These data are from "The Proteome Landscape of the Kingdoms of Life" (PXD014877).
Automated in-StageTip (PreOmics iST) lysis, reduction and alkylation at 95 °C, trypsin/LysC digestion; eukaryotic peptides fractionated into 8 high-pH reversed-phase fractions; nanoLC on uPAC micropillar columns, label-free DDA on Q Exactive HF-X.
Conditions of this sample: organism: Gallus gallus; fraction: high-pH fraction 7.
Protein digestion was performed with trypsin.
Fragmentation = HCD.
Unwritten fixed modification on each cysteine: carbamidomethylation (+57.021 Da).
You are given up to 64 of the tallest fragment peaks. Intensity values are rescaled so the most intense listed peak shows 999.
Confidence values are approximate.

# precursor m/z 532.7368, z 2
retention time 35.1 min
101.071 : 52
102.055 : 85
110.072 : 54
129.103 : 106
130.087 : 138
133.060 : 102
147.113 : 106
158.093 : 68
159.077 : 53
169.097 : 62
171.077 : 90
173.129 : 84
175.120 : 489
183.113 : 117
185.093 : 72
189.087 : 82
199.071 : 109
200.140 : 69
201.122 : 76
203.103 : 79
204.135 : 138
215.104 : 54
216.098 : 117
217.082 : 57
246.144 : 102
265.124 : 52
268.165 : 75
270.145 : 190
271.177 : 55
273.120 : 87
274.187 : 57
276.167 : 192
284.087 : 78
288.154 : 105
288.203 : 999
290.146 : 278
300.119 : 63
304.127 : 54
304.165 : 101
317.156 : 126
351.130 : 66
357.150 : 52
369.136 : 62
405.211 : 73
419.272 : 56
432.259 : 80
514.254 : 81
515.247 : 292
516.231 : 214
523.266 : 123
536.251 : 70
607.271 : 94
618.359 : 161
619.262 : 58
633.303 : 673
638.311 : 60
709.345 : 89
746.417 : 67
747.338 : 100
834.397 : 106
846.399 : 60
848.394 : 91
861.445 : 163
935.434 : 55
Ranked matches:
#1 ESTNPMETR (0.99)
Molecular formula: C41H69N13O18S
Monoisotopic mass: 1063.4604 Da
Share of listed intensity explained: 29%
Cleavages seen: 8 of 8
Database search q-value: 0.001
Protein: Prefoldin subunit 3 (PICALML, A0A8V0YTK5)
Organism: Gallus gallus
Residues the ladder does not order: none
Peak identities: 102.055 a1; 158.093 y1-NH3; 175.120 y1; 189.087 a2; 199.071 b2-H2O; 217.082 b2; 276.167 y2; 300.119 b3-H2O; 317.156 y5++; 405.211 y3; 536.251 y4; 633.303 y5; 747.338 y6; 848.394 y7; 935.434 y8